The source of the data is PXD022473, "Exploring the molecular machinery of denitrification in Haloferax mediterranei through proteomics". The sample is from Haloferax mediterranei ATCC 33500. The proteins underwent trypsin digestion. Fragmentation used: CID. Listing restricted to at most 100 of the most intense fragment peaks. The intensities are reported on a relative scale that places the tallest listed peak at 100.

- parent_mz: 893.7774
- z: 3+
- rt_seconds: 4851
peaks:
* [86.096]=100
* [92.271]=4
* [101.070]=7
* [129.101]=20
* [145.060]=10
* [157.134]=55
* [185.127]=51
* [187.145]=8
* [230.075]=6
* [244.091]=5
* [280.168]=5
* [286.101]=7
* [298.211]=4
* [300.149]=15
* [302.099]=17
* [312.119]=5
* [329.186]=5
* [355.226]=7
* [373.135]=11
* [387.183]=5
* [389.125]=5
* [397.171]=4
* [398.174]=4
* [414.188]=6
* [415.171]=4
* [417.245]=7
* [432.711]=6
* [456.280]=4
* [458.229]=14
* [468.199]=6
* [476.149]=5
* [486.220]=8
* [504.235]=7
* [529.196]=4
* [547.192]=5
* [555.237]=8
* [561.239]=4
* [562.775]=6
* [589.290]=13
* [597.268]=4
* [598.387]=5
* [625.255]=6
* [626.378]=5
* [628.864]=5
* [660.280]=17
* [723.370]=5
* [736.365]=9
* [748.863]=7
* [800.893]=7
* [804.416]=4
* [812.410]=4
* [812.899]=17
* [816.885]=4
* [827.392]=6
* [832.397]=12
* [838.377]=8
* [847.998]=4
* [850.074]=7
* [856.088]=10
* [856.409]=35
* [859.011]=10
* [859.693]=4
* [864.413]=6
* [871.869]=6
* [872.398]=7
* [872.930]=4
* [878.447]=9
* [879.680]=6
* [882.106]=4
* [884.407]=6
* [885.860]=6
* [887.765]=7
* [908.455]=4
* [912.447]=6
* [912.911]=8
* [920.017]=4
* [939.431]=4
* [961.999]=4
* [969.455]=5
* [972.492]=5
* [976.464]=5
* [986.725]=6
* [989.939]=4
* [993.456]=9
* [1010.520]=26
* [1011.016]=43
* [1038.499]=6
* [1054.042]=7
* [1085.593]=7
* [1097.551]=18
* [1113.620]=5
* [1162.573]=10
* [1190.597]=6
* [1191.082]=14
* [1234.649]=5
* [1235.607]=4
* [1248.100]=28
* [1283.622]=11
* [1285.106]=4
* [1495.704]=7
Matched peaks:
  86.096 immonium L/I
  157.134 a(2)
  185.127 b(2)
  1011.016 y(17)++ isotope
  856.409 b(9)
  1248.100 y(22)++
  1010.520 y(17)++
  1097.551 y(19)++
  660.280 b(7)
  302.099 internal N(deam)GE
  589.290 y(5)
  832.397 y(22)+++
  373.135 internal AN(deam)GE
  1283.622 y(23)++
  736.365 y(6)
  993.456 y(8)
  486.220 b(5)
  555.237 b(6)-H2O
  1054.042 y(18)++
  887.765 prec-H2O+++
  1495.704 y(12)
  417.245 y(3)
  101.070 immonium Q
  864.413 y(7)
  912.447 y(15)++
  432.711 y(7)++
  1190.597 y(21)++
  1038.499 b(11)-H2O
  972.492 b(18)++
  244.091 internal AN(deam)G
  908.455 b(17)++
  961.999 y(16)++
  1235.607 y(10)
  812.410 y(13)++
  939.431 b(10)-H2O
Call: IAN(deam)GESSPVTVKPYELEQFGDLER - 90%
Modified residues: deamidation on N3; Theoretical neutral mass: 2678.3075 Da; Error: +1.1 ppm; Explained intensity: 57%; Bonds covered: 16 of 23; Organism: Haloferax mediterranei; Measured neutral mass: 2678.310 Da